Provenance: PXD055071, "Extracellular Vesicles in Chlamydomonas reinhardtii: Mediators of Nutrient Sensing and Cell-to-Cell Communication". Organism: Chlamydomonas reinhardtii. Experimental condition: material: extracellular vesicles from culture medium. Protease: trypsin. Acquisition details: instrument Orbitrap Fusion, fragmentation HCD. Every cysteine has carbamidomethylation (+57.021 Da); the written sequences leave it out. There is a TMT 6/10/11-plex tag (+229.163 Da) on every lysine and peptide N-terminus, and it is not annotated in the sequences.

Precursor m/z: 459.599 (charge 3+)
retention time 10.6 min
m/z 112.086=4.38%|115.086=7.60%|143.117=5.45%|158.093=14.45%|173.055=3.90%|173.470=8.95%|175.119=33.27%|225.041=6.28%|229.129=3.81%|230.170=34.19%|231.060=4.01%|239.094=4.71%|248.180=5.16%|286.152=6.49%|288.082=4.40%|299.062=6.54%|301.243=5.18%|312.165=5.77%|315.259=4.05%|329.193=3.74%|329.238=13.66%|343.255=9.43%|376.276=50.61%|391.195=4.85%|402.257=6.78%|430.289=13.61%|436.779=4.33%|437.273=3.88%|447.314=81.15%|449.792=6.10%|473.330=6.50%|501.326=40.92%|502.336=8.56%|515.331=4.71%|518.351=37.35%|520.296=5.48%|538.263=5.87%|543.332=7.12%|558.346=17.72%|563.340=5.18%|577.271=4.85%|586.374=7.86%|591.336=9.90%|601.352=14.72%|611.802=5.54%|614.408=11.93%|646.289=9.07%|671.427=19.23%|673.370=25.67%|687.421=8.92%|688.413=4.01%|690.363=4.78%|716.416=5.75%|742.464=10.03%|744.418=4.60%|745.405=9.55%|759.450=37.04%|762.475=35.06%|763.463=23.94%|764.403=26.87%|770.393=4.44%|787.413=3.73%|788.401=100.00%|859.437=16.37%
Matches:
- VTAGDDAAAK | 0.99
Modifications: only the fixed ones | Calculated mass: 1375.7713 Da | Explained intensity: 51% | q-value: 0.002 | Source protein: Uncharacterized protein (CHLRE_17g735350v5, A0A2K3CRC2) | Protein's organism: Chlamydomonas reinhardtii
Fragment assignments:
376.28  y1 +K
447.31  y2 +A
518.35  y3 +A
329.24  b1 +V
430.29  b2 +T
501.33  b3 +A
558.35  b4 +G
673.37  b5 +D
788.40  b6 +D
859.44  b7 +A
770.39  b6-H2O
301.24  a1
473.33  a3
173.06  internal-GD
231.06  internal-DD
288.08  internal-GDD
230.17  tag ion